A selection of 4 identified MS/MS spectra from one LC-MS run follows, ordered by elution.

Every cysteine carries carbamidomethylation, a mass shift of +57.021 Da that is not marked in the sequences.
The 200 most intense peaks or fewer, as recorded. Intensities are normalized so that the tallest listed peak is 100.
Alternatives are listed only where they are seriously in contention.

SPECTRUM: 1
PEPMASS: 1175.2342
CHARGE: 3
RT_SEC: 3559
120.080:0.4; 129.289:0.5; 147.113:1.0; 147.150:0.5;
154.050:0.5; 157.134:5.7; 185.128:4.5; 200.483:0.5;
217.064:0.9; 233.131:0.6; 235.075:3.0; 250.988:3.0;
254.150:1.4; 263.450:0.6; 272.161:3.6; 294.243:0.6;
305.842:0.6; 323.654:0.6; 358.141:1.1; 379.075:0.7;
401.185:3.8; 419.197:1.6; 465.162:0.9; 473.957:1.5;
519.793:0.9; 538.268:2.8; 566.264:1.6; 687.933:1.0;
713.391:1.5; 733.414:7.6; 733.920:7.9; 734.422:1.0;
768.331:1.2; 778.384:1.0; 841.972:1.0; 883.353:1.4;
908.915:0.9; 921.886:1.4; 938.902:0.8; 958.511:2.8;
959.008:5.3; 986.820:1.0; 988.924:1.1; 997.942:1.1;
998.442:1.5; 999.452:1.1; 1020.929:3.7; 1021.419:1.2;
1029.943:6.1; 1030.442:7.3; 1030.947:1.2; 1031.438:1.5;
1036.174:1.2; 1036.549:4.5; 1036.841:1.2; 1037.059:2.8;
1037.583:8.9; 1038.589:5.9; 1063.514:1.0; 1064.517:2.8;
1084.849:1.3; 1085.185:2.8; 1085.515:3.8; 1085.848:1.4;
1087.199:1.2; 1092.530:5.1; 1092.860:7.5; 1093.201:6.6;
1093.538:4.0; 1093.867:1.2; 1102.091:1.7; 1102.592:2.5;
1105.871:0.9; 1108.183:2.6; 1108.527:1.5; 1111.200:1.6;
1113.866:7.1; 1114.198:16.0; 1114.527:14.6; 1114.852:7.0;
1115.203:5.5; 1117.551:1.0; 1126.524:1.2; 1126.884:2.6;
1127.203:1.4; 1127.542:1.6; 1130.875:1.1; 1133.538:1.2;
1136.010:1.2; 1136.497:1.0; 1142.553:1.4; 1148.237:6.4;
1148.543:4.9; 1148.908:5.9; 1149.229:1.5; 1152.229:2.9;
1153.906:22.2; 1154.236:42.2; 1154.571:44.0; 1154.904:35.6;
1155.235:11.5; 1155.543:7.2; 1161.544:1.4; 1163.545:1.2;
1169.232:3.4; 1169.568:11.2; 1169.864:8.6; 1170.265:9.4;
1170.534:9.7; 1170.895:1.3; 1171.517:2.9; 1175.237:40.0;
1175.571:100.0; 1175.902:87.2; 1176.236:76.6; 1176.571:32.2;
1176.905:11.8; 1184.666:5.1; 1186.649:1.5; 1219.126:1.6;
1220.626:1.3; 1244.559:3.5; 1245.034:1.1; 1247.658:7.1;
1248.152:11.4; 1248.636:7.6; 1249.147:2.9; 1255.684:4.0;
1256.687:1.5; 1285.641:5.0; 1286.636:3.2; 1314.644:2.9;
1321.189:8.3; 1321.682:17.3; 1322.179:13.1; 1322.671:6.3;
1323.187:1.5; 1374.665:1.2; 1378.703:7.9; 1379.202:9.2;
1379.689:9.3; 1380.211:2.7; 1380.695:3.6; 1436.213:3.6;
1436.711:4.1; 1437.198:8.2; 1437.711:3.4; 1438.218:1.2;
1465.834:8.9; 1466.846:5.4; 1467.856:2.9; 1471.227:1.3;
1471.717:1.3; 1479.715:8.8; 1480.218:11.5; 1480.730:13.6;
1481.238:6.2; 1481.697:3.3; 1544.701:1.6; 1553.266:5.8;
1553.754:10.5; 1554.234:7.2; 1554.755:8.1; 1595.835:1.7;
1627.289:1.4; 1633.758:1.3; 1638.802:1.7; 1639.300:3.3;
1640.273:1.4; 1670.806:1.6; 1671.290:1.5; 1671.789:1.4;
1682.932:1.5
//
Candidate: ALSM[+15.9949]FSDDFGSFMRPHSEPLAFPARPGGAGNIK
Conf.: secure, 99%
Alternatives: none close
Fragment assignments:
- imm(F), 120.080
- y1, 147.113
- a2, 157.134
- b2, 185.128
- b3-18, 254.150
- b3, 272.161
- b4-18, 401.185
- b4, 419.197
- internal FSDD, 465.162
- a5, 538.268
- b5, 566.264
- y8, 713.391
- y15^2, 733.414
- y15^2 M+1, 733.920
- y15^2 M+2, 734.422
- b7, 768.331
- b8, 883.353
- b16^2, 921.886
- y19^2, 958.511
- y19^2 M+1, 959.008
- b18-18^2, 1020.929
- b18^2, 1029.943
- b18^2 M+1, 1030.442
- b18^2 M+2, 1030.947
- y20^2, 1036.549
- y20^2 M+1, 1037.059
- y11, 1037.583
- y11 M+1, 1038.589
- y30^3, 1084.849
- y30^3 M+1, 1085.185
- y30^3 M+2, 1085.515
- y30^3 M+3, 1085.848
- y21^2, 1102.091
- y21^2 M+1, 1102.592
- y31^3, 1113.866
- y31^3 M+1, 1114.198
- y31^3 M+2, 1114.527
- y31^3 M+3, 1114.852
- parent-64^3, 1153.906
- parent-64^3 M+1, 1154.236
- parent-64^3 M+2, 1154.571
- parent-64^3 M+3, 1154.904
- b21-18^2, 1161.544
- parent-18^3, 1169.232
- parent-17^3, 1169.568
- b21^2, 1170.534
- parent^3, 1175.237
- parent^3 M+1, 1175.571
- parent^3 M+2, 1175.902
- parent^3 M+3, 1176.236
- y12, 1184.666
- y23^2, 1219.126
- y24^2, 1247.658
- y24^2 M+1, 1248.152
- y13, 1255.684
- y13 M+1, 1256.687
- y25^2, 1321.189
- y25^2 M+1, 1321.682
- y25^2 M+2, 1322.179
- y25^2 M+3, 1322.671
- y26^2, 1378.703
- y26^2 M+1, 1379.202
- y27^2, 1436.213
- y27^2 M+1, 1436.711
- y15, 1465.834
- y15 M+1, 1466.846
- y15 M+2, 1467.856
- y28-17^2, 1471.227
- y28-17^2 M+1, 1471.717
- y28^2, 1479.715
- y28^2 M+1, 1480.218
- y28^2 M+2, 1480.730
- y28^2 M+3, 1481.238
- y29^2, 1553.266

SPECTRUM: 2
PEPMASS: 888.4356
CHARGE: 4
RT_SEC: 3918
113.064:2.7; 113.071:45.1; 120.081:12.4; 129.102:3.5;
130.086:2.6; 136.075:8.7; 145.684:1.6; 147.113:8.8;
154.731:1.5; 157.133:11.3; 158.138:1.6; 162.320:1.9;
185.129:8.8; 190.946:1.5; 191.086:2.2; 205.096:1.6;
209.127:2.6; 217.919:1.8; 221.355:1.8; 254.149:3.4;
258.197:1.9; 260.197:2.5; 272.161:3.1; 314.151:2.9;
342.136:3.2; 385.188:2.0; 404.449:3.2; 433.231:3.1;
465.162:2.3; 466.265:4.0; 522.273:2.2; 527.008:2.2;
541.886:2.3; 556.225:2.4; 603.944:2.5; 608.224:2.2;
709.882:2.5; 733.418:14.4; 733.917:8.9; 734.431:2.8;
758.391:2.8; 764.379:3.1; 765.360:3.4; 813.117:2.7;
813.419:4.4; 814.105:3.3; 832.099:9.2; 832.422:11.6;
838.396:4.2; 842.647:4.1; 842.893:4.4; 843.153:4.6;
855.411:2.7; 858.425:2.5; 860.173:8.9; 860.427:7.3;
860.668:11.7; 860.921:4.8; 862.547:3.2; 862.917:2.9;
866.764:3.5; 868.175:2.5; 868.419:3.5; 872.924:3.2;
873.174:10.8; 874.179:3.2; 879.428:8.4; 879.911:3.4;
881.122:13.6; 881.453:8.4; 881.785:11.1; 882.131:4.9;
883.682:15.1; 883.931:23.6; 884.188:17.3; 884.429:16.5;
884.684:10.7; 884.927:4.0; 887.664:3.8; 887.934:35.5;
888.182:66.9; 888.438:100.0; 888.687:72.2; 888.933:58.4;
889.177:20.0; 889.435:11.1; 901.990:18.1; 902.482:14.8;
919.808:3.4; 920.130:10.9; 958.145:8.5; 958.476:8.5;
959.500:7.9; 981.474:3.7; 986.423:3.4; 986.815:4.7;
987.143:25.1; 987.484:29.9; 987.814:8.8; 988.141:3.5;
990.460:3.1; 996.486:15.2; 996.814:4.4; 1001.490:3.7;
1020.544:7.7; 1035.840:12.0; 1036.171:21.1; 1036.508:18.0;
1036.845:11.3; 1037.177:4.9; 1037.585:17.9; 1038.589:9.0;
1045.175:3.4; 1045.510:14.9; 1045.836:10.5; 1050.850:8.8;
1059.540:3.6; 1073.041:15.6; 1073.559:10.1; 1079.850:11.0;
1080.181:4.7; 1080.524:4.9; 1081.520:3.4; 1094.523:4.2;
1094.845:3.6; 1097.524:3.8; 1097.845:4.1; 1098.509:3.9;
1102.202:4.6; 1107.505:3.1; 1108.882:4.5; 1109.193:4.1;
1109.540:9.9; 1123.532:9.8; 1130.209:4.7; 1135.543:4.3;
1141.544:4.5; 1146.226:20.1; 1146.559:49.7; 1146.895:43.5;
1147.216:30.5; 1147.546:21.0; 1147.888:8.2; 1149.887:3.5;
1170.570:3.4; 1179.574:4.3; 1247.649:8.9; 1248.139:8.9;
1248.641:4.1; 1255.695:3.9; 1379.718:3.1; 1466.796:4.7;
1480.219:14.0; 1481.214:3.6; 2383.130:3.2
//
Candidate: [+43.0058]-ALSMFSDDFGSFMRPHSEPLAFPARPGGAGNIK
Conf.: probable, 90%
Alternatives: none close
Fragment assignments:
- imm(F), 120.081
- y1-18, 129.102
- y1-17, 130.086
- y1, 147.113
- y2, 260.197
- internal FSDD, 465.162
- y15^2, 733.418
- y15^2 M+1, 733.917
- y24^3, 832.099
- y25^3, 881.122
- y25^3 M+1, 881.453
- y25^3 M+2, 881.785
- parent-18^4, 883.931
- parent-18^4 M+1, 884.188
- parent^4, 888.438
- parent^4 M+1, 888.687
- parent^4 M+2, 888.933
- parent^4 M+3, 889.177
- y28^3, 986.815
- y29^3, 1035.840
- y29^3 M+1, 1036.171
- y29^3 M+2, 1036.508
- y29^3 M+3, 1036.845
- y11, 1037.585
- y11 M+1, 1038.589
- b31^3, 1097.845
- b32^3, 1135.543
- y32^3, 1146.226
- y32^3 M+1, 1146.559
- y32^3 M+2, 1146.895
- y24^2, 1247.649
- y13, 1255.695

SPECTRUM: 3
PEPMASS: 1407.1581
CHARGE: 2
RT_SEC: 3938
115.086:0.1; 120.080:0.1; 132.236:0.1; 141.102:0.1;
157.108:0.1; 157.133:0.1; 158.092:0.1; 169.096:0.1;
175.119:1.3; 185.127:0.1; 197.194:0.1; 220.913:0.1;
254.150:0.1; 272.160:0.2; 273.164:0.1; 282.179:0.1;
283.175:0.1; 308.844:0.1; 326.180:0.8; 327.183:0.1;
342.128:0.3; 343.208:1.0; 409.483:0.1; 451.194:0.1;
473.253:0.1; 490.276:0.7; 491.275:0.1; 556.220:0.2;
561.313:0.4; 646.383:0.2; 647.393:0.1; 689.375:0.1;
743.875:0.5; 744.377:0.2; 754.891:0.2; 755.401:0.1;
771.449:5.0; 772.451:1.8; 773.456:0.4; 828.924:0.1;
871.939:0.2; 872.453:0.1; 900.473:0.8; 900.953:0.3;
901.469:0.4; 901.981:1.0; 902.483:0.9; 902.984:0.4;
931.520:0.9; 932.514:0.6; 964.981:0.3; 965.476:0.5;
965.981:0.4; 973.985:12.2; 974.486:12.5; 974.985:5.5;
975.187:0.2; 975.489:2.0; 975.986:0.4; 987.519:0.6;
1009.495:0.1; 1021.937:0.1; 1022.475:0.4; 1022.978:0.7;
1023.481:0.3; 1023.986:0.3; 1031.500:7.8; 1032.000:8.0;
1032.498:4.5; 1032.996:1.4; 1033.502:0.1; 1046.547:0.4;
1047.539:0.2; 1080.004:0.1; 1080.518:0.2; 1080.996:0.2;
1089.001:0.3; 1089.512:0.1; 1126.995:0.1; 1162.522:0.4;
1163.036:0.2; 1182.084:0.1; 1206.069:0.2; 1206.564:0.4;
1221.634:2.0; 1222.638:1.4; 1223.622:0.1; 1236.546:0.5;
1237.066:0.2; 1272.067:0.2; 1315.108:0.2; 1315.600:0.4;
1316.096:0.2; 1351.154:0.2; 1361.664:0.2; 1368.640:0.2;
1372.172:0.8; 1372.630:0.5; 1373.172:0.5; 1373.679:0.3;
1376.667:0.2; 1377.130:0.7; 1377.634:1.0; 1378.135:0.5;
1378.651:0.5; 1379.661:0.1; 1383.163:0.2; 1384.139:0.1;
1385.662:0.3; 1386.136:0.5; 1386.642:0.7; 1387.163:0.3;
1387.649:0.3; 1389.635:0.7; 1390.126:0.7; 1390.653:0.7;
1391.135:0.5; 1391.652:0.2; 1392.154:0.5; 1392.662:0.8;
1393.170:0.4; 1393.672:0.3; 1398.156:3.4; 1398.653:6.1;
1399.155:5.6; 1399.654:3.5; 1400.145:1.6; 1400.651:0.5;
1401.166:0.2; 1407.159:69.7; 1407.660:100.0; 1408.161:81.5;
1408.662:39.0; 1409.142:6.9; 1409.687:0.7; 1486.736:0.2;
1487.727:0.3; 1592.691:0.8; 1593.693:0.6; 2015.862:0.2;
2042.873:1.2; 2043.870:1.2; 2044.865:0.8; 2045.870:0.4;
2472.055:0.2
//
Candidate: ALSMFSDDFGSFMRPHSEPLAFPAR
Conf.: secure, 99%
Alternatives: none close
Fragment assignments:
- imm(F), 120.080
- internal PA-28, 141.102
- y1-18, 157.108
- a2, 157.133
- y1-17, 158.092
- internal PA, 169.096
- y1, 175.119
- b2, 185.127
- b3-18, 254.150
- b3, 272.160
- b3 M+1, 273.164
- internal PLA, 282.179
- y3-17, 326.180
- y3-17 M+1, 327.183
- y3, 343.208
- internal PHSE, 451.194
- y4-17, 473.253
- y4, 490.276
- y4 M+1, 491.275
- y5, 561.313
- y12^2, 689.375
- y13^2, 754.891
- y7, 771.449
- y7 M+1, 772.451
- y7 M+2, 773.456
- y15^2, 871.939
- y17-18^2, 964.981
- y17-17^2, 965.476
- y17-17^2 M+1, 965.981
- y17^2, 973.985
- y17^2 M+1, 974.486
- y17^2 M+2, 974.985
- y17^2 M+3, 975.489
- y9, 987.519
- b18^2, 1021.937
- y18-17^2, 1022.978
- y18-17^2 M+1, 1023.481
- y18-17^2 M+2, 1023.986
- y18^2, 1031.500
- y18^2 M+1, 1032.000
- y18^2 M+2, 1032.498
- y18^2 M+3, 1032.996
- y19-18^2, 1080.004
- y19^2, 1089.001
- y19^2 M+1, 1089.512
- b20^2, 1126.995
- b21^2, 1162.522
- y21^2, 1206.069
- y21^2 M+1, 1206.564
- y11, 1221.634
- y11 M+1, 1222.638
- y23^2, 1315.108
- y23^2 M+1, 1315.600
- y23^2 M+2, 1316.096
- parent-18^2, 1398.156
- parent-18^2 M+1, 1398.653
- parent-18^2 M+2, 1399.155
- parent-18^2 M+3, 1399.654
- parent^2, 1407.159
- parent^2 M+1, 1407.660
- parent^2 M+2, 1408.161
- parent^2 M+3, 1408.662
- b14, 1592.691
- b14 M+1, 1593.693
- b18, 2042.873
- b18 M+1, 2043.870
- b18 M+2, 2044.865
- b18 M+3, 2045.870

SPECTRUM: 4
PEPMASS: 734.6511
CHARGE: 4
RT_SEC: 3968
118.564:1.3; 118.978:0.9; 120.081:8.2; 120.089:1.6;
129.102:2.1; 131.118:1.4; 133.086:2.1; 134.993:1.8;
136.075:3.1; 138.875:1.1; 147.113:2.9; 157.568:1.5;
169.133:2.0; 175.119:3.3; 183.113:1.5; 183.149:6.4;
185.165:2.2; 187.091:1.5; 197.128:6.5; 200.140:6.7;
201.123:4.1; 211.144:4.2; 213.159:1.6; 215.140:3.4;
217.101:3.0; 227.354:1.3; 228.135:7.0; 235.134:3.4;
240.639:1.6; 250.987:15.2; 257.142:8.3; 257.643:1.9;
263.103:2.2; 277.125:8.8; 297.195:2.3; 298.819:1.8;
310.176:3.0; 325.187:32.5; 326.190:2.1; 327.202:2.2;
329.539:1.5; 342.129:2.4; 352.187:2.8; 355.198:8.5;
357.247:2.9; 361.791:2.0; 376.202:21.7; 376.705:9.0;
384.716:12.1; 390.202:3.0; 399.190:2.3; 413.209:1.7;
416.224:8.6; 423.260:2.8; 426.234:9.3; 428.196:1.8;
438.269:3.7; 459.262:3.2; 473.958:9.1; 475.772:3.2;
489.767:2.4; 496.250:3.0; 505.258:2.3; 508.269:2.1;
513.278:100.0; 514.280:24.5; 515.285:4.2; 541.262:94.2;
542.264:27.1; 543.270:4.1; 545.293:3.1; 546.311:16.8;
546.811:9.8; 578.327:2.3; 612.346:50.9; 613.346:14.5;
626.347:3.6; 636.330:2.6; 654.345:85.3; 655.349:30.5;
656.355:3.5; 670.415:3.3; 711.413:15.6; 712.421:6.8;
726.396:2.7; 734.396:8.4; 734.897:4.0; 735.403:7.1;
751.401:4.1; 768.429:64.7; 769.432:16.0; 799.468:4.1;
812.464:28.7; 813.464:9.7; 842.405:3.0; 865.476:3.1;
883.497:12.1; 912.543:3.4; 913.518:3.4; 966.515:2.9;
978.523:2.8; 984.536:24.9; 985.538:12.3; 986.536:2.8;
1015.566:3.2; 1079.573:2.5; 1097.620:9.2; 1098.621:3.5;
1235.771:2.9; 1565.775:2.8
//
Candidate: [+42.0106]-VGSAADIPINISETDLSLLTATVVPPSGR
Conf.: probable, 90%
Alternatives: none close
Fragment assignments:
- y1, 175.119
- y5^2, 257.142
- y5^2 M+1, 257.643
- internal PIN, 325.187
- internal PIN M+1, 326.190
- y4, 416.224
- internal IPIN, 438.269
- y5-17, 496.250
- y5, 513.278
- y5 M+1, 514.280
- y5 M+2, 515.285
- y6, 612.346
- y6 M+1, 613.346
- internal PINISE, 654.345
- internal PINISE M+1, 655.349
- internal PINISE M+2, 656.355
- y7, 711.413
- y7 M+1, 712.421
- y8, 812.464
- y8 M+1, 813.464
- y9-18, 865.476
- y9, 883.497
- y19^2, 978.523
- y10, 984.536
- y10 M+1, 985.538
- y10 M+2, 986.536
- y11, 1097.620
- y11 M+1, 1098.621

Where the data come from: The material is from Homo sapiens. enzyme=trypsin. Fragmentation technique: HCD.